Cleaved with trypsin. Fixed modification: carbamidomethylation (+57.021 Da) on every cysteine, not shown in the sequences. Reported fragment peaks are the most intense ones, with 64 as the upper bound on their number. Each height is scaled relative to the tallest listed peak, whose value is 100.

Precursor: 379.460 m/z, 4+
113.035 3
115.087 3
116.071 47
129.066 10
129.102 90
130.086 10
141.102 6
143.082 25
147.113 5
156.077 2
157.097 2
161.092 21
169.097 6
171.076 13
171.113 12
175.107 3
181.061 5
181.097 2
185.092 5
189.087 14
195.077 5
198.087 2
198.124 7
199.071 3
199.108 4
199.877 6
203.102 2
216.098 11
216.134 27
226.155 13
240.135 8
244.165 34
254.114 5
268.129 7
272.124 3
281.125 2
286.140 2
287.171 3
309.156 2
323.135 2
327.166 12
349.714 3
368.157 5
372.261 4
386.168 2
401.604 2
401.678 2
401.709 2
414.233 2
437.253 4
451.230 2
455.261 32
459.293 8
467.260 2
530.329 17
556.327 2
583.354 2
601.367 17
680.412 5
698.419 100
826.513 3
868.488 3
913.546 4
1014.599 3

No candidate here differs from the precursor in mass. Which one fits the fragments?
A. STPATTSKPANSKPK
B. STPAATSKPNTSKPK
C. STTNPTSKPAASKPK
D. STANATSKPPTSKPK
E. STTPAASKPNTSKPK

Choose C, STTNPTSKPAASKPK. Matching b and y ions: 7 for A, 6 for B, 13 for C, 5 for D and 5 for E.

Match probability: 0.99
Assignments:
147.113,y1 +K
244.165,y2 +P
372.261,y3 +K
459.293,y4 +S
530.329,y5 +A
601.367,y6 +A
698.419,y7 +P
349.714,y7^2+
826.513,y8 +K
913.546,y9 +S
1014.599,y10 +T
556.327,y11^2+ +P
189.087,b2 +ST
129.102,y1-H2O
130.086,y1-NH3
226.155,y2-H2O
583.354,y6-H2O
680.412,y7-H2O
171.076,b2-H2O
272.124,b3-H2O
386.168,b4-H2O
161.092,a2
115.087,internal-AA-CO
141.102,internal-PA-CO
143.082,internal-AA
169.097,internal-PA
171.113,internal-PT-CO
175.107,internal-TT-CO
181.097,internal-PT-H2O
185.092,internal-TT-H2O
198.087,internal-TN-H2O
198.124,internal-SK-H2O
199.108,internal-PT
203.102,internal-TT
216.098,internal-TN
216.134,internal-SK
240.135,internal-PAA
268.129,internal-PTS-H2O
286.140,internal-PTS
287.171,internal-ASK
327.166,internal-PAAS
414.233,internal-PTSK
455.261,internal-PAASK